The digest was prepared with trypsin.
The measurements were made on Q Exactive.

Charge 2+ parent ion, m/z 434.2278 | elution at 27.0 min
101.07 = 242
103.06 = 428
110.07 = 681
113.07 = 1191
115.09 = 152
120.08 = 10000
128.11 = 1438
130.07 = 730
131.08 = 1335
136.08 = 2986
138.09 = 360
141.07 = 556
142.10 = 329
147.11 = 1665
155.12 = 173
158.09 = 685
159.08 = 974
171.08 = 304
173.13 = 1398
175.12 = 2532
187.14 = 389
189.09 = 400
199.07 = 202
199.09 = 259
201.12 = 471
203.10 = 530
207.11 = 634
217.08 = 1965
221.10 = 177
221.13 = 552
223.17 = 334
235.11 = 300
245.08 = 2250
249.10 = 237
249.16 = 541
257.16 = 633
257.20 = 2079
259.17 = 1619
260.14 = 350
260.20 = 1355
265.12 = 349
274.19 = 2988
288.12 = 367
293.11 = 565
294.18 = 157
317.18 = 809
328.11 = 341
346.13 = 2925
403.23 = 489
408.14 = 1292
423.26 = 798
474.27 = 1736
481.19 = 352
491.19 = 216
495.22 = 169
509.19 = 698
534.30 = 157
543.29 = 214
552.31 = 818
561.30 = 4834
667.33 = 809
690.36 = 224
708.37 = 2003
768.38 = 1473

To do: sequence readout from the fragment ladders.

The neutral mass is 866.441 Da for the 2+ precursor at m/z 434.2278.

y ladder from the C-terminus, baseline water + proton = 19.018:
y1 147.11: +128.09 = K
y2 260.20: +113.09 = L/I
y3 423.26: +163.06 = Y
y4 552.31: +129.05 = E
y5 667.33: +115.02 = D
y6 768.38: +101.05 = T
Interval from the last y ion to the full peptide (MH+): 99.07 = V

Sequence matched: VTDEYLK (theoretical mass 866.439 Da). Telling L from I takes more than these masses.

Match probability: 0.95
Ions assigned: {"Imm-Y": 136.08, "y1": 147.11, "a2": 173.13, "b2": 201.12, "y2": 260.20, "y3": 423.26, "y4-18": 534.30, "y4": 552.31, "y5": 667.33, "y6": 768.38}
Probable second peptide in the scan: GTFSAEVR [z=2] - b2 159.08, y1 175.12, y2 274.19, y3 403.23, y4 474.27, y5 561.30, y6 708.37